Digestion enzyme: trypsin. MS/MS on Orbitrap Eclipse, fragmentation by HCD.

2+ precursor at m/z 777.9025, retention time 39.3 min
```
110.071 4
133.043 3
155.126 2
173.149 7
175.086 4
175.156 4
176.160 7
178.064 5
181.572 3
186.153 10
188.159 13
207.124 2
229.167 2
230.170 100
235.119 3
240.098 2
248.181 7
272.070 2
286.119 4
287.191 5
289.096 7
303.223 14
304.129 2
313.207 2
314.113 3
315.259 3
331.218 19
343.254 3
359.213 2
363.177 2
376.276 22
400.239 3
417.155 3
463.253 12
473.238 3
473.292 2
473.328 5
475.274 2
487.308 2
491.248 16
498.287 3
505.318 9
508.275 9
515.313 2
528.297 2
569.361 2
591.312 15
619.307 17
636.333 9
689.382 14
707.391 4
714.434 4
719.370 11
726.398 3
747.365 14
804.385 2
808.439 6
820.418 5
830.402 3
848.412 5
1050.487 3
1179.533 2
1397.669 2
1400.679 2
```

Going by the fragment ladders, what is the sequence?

From precursor m/z 777.9025 and charge 2+, the neutral mass comes to 1553.790 Da.

Reading from the C-terminal end, the y series starts at water plus a proton (19.018):
y1 376.276: +357.258 = K(+229.16)
y2 505.318: +129.042 = E
y(n) 707.391: +202.073 = possibly A + M, or D + S
y(n) 808.439: +101.048 = T
From: last y ion; to: whole peptide (MH+); difference: 746.36 = an unassigned stretch

The b ladder begins at 1.007 (a proton) and is read from the N-terminus:
b1 331.218: +330.211 = T with the terminal +229.16
b2 491.248: +160.030 = C(+57.02)
b3 619.307: +128.059 = Q
b4 747.365: +128.058 = Q
b5 848.412: +101.047 = T
b(n) 1050.487: +202.075 = possibly A + M, or D + S
b(n) 1179.533: +129.046 = E
Subtract the last b ion from the whole peptide (MH+, less water): 357.25 = K(+229.16)

Putting the steps together: [TMT6plex]-TC[Carbamidomethyl]QQT(202.075 Da)EK[TMT6plex]. This is not a full sequence.

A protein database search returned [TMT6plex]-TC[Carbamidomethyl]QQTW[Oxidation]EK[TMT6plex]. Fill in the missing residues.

Gap 202.075 -> W[Oxidation] (202.074)
Its calculated mass is 1553.791 Da, and the precursor gives 1553.790.

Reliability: 0.90
Fragment annotation: whole tag 230.170 | y1 376.276 | b1 331.218 | b3 619.307 | b2 491.248 | a3 591.312 | b4 747.365 | a1 303.223 | y3-18 689.382 | a2 463.253 | a4 719.370 | y2 505.318 | y4 808.439 | a5 820.418 | b5 848.412 | y3 707.391 | Imm-C(cam) 133.043 | b2-18 473.238 | b6 1050.487 | b5-18 830.402 | C[Carbamidomethyl]QQ internal 417.155 | b7 1179.533 | y2-18 487.308